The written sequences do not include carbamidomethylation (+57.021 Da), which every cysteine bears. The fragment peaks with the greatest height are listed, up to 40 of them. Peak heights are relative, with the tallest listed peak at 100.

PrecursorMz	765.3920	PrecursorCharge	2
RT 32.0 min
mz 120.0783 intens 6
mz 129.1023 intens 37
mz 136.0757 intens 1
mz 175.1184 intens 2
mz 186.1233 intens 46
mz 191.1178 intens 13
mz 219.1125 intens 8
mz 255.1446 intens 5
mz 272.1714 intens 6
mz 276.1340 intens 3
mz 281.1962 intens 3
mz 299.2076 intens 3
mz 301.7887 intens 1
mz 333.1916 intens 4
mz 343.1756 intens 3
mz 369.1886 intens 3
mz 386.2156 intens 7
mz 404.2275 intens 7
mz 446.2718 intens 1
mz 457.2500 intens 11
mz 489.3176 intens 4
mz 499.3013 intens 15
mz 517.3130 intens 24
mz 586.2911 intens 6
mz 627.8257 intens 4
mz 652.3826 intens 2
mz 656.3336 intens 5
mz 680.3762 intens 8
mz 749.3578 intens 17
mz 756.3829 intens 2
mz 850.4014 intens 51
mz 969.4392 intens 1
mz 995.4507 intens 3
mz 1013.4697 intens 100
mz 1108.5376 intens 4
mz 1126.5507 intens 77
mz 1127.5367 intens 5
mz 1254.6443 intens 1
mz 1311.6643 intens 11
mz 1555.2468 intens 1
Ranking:
- AFGKLYTYEANPR, 99%
PTMs: none | Error: +1.3 ppm | Backbone bonds with an ion: 11 of 12 | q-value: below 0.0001 | From protein: Uncharacterized protein (SMACR_02671, A0A8S9A356) | Taxon: Sordaria macrospora | Order taken from the database: A1-F2
Fragment annotation:
120.0783	imm F
136.0757	imm Y
175.1184	y1
186.1233	int GK
191.1178	a2
219.1125	b2
255.1446	y2-NH3
272.1714	y2
276.1340	b3
299.2076	int GKL
333.1916	int FGK
369.1886	y3-NH3
386.2156	y3
404.2275	b4
446.2718	int FGKL
457.2500	y4
489.3176	a5
499.3013	b5-H2O
517.3130	b5
586.2911	y5
627.8257	y10++
652.3826	a6
656.3336	y11++
680.3762	b6
749.3578	y6
756.3829	precursor-H2O++
850.4014	y7
995.4507	y8-H2O
1013.4697	y8
1108.5376	y9-H2O
1126.5507	y9
1127.5367	b10-NH3
1254.6443	y10
1311.6643	y11

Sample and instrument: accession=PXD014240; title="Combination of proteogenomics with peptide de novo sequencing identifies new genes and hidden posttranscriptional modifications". The sample under study is from Sordaria macrospora. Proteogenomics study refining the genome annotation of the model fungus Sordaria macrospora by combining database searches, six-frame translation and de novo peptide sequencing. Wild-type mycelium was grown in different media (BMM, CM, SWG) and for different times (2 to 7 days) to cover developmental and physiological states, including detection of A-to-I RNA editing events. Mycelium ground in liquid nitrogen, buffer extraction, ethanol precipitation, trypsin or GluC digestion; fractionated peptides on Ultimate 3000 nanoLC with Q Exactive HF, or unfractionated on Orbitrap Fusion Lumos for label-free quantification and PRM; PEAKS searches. Digestion: trypsin.